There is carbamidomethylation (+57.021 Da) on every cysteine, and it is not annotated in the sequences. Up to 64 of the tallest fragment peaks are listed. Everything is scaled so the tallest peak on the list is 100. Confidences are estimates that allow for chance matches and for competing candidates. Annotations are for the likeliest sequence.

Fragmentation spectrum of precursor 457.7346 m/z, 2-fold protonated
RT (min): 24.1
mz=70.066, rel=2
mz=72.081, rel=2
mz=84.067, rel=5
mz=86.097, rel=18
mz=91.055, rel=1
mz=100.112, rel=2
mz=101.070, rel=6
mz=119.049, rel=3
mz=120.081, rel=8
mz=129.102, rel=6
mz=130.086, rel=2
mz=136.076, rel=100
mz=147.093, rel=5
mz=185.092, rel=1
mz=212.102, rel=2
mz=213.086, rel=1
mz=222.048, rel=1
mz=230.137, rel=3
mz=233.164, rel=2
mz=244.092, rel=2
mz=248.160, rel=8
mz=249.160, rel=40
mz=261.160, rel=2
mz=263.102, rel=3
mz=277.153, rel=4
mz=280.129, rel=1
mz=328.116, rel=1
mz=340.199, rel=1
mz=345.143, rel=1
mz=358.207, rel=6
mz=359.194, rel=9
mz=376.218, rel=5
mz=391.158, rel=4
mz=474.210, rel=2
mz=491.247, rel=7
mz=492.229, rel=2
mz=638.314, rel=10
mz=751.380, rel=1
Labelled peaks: 248.160 [y2], 376.218 [y3], 491.247 [y4], 638.314 [y5], 277.153 [b2], 129.102 [y1-H2O], 130.086 [y1-NH3], 358.207 [y3-H2O], 359.194 [y3-NH3], 249.160 [a2], 233.164 [LF-CO internal], 244.092 [DQ internal], 261.160 [LF internal], 263.102 [FD internal], 391.158 [FDQ internal], 86.097 [imm. L/I], 101.070 [imm. Q], 120.081 [imm. F], 136.076 [imm. Y]
Plausible peptides:
#1 YLFDQTK [0.99]
Share of listed intensity explained: 86%; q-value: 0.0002; Precursor neutral mass: 913.455 Da; Stretches of unproven order: Y1-L2, T6-K7

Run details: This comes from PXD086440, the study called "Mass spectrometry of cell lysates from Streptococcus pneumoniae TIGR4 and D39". Organisms in this study: Streptococcus pneumoniae TIGR4 and Streptococcus pneumoniae D39. Experimental condition: strain: TIGR4; genotype: wild type; material: cell lysate; extract: size-exclusion fractions 4-5, >10 kDa, SDS-PAGE band. Proteolysis was carried out with trypsin. Instrument of acquisition: Q Exactive HF.